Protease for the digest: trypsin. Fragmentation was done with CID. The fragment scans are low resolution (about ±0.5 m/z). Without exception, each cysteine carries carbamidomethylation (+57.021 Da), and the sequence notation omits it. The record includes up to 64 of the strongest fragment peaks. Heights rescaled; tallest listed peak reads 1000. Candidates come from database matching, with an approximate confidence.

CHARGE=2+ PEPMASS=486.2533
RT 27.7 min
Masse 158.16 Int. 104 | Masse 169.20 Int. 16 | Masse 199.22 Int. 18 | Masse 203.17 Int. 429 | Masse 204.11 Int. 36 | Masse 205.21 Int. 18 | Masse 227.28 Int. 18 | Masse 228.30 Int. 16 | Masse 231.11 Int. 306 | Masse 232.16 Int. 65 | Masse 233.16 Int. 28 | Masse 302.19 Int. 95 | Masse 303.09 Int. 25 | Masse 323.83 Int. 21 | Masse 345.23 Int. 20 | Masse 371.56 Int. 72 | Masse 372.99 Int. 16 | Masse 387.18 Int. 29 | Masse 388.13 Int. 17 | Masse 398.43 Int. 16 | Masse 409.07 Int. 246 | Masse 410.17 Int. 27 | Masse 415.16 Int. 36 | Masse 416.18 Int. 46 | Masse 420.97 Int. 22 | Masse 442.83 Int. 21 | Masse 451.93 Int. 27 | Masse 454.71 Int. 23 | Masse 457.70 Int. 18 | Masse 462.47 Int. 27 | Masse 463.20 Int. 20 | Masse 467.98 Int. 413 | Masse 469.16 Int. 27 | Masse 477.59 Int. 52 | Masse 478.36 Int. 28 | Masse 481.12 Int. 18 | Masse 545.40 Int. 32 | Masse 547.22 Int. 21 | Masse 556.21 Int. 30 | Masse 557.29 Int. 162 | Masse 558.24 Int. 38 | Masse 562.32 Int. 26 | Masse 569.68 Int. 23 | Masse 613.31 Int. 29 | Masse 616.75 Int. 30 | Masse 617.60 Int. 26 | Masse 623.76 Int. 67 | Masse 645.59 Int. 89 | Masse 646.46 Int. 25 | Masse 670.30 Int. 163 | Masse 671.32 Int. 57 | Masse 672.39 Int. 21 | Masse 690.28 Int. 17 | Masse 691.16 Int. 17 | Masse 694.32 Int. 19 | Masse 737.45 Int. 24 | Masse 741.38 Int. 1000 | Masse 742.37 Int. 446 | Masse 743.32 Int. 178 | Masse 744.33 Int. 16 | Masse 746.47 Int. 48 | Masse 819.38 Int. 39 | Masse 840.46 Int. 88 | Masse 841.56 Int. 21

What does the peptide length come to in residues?
A total of 8 residues.

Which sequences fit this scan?
MVALM[+15.9949]QEK[+6.0201]
Match confidence: 0.99

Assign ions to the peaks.
a_2 203.17, b_2 231.11, b_3 302.19, b_4 415.16, y_4 557.29, y_4 13C 558.24, b_5 562.32, y_5 670.30, y_5 13C 671.32, y_6 741.38, y_6 13C 742.37, b_7 819.38, y_7 840.46, y_7 13C 841.56

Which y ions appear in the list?
y4, y5, y6 and y7.